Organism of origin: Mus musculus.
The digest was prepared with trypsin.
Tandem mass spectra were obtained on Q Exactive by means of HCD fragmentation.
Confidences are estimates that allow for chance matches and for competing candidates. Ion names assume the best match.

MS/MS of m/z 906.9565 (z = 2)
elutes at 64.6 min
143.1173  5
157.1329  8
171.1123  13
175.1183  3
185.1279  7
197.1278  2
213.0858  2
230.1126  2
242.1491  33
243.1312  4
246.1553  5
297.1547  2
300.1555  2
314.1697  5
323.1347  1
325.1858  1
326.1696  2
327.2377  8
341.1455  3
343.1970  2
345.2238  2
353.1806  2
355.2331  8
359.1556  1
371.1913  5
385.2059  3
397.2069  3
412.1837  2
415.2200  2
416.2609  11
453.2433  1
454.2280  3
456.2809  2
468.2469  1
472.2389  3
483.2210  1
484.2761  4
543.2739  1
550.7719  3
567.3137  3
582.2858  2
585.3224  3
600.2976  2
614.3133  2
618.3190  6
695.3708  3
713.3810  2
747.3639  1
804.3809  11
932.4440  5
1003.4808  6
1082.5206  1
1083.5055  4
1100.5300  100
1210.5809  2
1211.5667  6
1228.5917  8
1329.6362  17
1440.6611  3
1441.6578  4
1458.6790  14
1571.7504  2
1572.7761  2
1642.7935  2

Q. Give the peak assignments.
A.
m/z 175.1183: y1 +R
m/z 246.1553: y2 +A
m/z 345.2238: y3 +V
m/z 416.2609: y4 +A
m/z 618.3190: y6 +SD
m/z 747.3639: y7 +E
m/z 804.3809: y8 +G
m/z 932.4440: y9 +Q
m/z 1003.4808: y10 +A
m/z 1100.5300: y11 +P
m/z 550.7719: y11++
m/z 1228.5917: y12 +Q
m/z 1329.6362: y13 +T
m/z 1458.6790: y14 +E
m/z 1571.7504: y15 +I
m/z 1642.7935: y16 +A
m/z 171.1123: b2 +AV
m/z 242.1491: b3 +A
m/z 355.2331: b4 +I
m/z 484.2761: b5 +E
m/z 585.3224: b6 +T
m/z 713.3810: b7 +Q
m/z 1082.5206: y11-H2O
m/z 1083.5055: y11-NH3
m/z 1210.5809: y12-H2O
m/z 1211.5667: y12-NH3
m/z 1440.6611: y14-H2O
m/z 1441.6578: y14-NH3
m/z 567.3137: b6-H2O
m/z 695.3708: b7-H2O
m/z 143.1173: a2
m/z 327.2377: a4
m/z 456.2809: a5
m/z 157.1329: int(AI-CO)
m/z 185.1279: int(AI)
m/z 230.1126: int(TQ)
m/z 243.1312: int(IE)
m/z 297.1547: int(QPA)
m/z 314.1697: int(AIE)
m/z 341.1455: int(ETQ-H2O)
m/z 359.1556: int(ETQ)
m/z 415.2200: int(AIET)
m/z 472.2389: int(IETQ)
m/z 483.2210: int(PAQGE)

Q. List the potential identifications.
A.
- AVAIETQPAQGESDAVAR, probability 99%

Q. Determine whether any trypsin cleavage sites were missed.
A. No missed cleavages.